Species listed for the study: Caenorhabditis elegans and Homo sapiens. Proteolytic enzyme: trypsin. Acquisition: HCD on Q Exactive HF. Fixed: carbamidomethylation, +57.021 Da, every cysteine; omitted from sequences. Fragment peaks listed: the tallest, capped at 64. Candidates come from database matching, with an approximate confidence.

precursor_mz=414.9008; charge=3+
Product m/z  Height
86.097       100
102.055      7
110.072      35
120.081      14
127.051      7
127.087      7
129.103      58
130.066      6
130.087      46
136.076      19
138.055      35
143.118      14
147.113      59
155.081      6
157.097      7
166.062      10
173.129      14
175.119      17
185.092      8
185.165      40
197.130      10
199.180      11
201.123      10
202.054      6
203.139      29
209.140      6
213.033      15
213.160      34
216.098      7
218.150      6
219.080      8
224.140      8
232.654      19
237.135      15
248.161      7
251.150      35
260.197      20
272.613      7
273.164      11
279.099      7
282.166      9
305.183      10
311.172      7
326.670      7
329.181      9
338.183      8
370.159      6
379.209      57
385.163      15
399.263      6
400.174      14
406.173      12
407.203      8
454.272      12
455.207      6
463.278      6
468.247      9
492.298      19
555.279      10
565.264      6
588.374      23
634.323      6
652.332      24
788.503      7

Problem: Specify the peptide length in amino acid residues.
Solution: Peptide length = 12 residues.

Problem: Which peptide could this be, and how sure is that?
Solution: AM(ox)VHTVGGTLLK
Confidence: 99%

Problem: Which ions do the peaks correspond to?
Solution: 86.10 [immonium L/I], 110.07 [immonium H], 129.10 [y1-H2O], 130.09 [y1-NH3], 147.11 [y1], 155.08 [b2-CH4SO], 216.10 [internal-GGT], 219.08 [b2], 260.20 [y2], 329.18 [internal-GGTL], 338.18 [internal-VHT], 454.27 [y9-H2O 2+], 455.21 [b4], 463.28 [y9 2+], 588.37 [y6]

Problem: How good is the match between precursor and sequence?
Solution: The mass error is +0.3 ppm, as the calculated m/z is 414.9007.